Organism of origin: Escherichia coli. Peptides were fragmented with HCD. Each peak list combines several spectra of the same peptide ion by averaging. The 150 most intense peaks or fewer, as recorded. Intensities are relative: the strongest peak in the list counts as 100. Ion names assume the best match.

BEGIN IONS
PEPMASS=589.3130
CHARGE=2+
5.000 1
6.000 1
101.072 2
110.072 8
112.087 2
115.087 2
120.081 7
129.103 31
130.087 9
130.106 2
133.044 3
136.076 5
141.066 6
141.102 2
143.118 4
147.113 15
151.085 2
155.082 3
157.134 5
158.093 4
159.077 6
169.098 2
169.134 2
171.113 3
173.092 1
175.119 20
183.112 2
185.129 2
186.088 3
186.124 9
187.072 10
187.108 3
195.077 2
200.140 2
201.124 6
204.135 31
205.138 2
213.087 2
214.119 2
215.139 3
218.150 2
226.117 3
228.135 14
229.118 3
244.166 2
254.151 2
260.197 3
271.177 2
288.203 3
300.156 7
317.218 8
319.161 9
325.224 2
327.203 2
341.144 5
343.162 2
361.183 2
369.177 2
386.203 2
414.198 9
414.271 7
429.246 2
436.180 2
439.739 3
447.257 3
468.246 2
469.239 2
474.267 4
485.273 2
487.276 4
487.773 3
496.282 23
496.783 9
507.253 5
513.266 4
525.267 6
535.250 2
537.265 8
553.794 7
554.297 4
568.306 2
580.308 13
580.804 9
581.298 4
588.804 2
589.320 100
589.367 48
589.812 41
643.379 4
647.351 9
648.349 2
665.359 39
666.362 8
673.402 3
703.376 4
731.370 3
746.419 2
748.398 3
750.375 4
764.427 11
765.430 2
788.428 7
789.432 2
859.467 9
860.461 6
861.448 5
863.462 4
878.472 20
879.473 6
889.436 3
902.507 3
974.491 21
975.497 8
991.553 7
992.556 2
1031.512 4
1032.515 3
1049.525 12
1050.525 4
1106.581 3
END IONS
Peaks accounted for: 129.10: y1-H2O+; 130.09: y1-NH3+; 130.11: y1-H2O+ isotope; 147.11: y1+; 159.08: a2+; 186.12: y2-H2O+; 187.07: b2+; 187.11: y2-NH3+; 200.14: int(LN-CO); 201.12: int(DL-CO); 204.14: y2+; 205.14: y2+ isotope; 214.12: int(NV); 228.14: int(LN); 229.12: int(DL); 300.16: b3+; 325.22: int(PVK); 327.20: int(LNV); 341.14: y3+; 343.16: int(DLN); 386.20: a4+; 414.20: b4+; 439.74: y8++; 469.24: y4+; 485.27: a5+; 487.28: y9-H2O++; 487.77: y9-H2O++ isotope; 496.28: y9++; 496.78: y9++ isotope; 507.25: b10-H2O++; 513.27: b5+; 553.79: y10++; 554.30: y10++ isotope; 568.31: y5+; 580.31: precursor-H2O++; 580.80: precursor-H2O++ isotope; 581.30: precursor-H2O++ 2nd isotope; 589.32: precursor++; 647.35: y6-H2O+; 648.35: y6-H2O+ isotope; 665.36: y6+; 666.36: y6+ isotope; 746.42: y7-H2O+; 764.43: y7+; 765.43: y7+ isotope; 861.45: y8-NH3+; 878.47: y8+; 879.47: y8+ isotope; 974.49: b9+; 975.50: b9+ isotope; 991.55: y9+; 992.56: y9+ isotope; 1031.51: b10+; 1032.52: b10+ isotope; 1106.58: y10+
Call: ADLNVPVKDGK, carrying a sodium ion in place of a proton (+21.982 Da) at an undetermined site
Estimated probability: 0.99
Close rivals: nothing close